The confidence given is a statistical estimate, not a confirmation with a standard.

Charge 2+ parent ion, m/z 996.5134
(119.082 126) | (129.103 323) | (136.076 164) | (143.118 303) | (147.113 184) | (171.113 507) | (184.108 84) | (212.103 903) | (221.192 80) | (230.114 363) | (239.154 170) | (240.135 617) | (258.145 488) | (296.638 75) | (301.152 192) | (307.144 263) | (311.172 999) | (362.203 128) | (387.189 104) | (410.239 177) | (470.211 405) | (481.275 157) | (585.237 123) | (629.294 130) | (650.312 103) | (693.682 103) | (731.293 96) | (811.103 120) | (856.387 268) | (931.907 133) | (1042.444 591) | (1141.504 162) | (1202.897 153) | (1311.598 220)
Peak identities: y1 +K at 147.113 | y2 +C[Carbamidomethyl] at 307.144 | y3 +Y at 470.211 | y4 +D at 585.237 | y7 +TGL at 856.387 | y9 +GE at 1042.444 | y10 +V at 1141.504 | b2 +GL at 171.113 | b3 +S at 258.145 | y1-H2O at 129.103 | b3-H2O at 240.135 | a2 at 143.118 | int. PN-CO at 184.108 | int. PN at 212.103 | int. PNV at 311.172 | int. VGET at 387.189 | int. PNVV at 410.239 | int. PNVVA at 481.275 | immonium Y at 136.076
Candidates, best first: {"GLSLPNVVAVGETGLDYC[Carbamidomethyl]K": "almost certain, 99%"}
Calculated monoisotopic mass: 1991.0034 Da
Matched intensity: 76%
Cleavages seen: 9 of 18
From protein: Hydrolase, TatD family (FUT82_06230, A0A0B7GR35)
Position in protein: 83-101
Precursor neutral mass: 1991.012 Da

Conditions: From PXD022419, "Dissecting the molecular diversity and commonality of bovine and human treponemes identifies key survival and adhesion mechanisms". Sample details: material: cell pellet. Cleavage enzyme: trypsin. MS/MS acquired on Q Exactive.